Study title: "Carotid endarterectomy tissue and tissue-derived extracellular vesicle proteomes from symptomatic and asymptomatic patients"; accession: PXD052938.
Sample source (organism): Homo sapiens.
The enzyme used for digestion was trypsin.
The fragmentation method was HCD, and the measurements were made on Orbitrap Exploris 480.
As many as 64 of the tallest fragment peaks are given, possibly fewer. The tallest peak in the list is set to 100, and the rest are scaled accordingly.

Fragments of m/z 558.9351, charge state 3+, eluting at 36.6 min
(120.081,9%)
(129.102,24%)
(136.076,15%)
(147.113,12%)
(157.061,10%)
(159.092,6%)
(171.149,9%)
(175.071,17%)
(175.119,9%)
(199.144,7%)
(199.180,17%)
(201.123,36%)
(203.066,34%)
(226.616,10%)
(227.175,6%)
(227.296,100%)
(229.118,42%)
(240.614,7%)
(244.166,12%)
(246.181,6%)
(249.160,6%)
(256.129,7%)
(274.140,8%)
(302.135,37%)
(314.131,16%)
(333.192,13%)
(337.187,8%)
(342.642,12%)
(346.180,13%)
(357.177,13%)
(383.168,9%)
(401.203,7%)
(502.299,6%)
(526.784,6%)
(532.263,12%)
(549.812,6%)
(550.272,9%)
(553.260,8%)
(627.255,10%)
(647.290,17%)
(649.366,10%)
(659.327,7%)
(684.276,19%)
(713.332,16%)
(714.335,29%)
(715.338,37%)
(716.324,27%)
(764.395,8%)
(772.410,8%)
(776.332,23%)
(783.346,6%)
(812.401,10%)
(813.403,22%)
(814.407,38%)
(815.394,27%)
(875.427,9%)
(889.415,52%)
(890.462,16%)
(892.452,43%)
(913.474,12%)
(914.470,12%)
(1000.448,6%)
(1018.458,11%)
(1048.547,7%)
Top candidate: HSASPM(ox)GVQDFDIVR (confidence 0.99)
Mass error: +0.2 ppm; Explained intensity: 18%; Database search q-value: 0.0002; From protein: Thromboxane-A synthase (TBXAS1, P24557); Organism: Homo sapiens; Measured neutral mass: 1673.783 Da
Matched peaks: {"175.119": "y(1) +R", "502.299": "y(4) +DIV", "649.366": "y(5) +F", "764.395": "y(6) +D", "892.452": "y(7) +Q", "1048.547": "y(9) +GV", "383.168": "b(4)", "240.614": "b(5)^2+ +P", "627.255": "b(6) +M(ox)", "314.131": "b(6)^2+", "684.276": "b(7) +G", "342.642": "b(7)^2+", "783.346": "b(8) +V", "875.427": "y(7)-NH3", "553.260": "precursor-NH3^3+", "120.081": "immonium F"}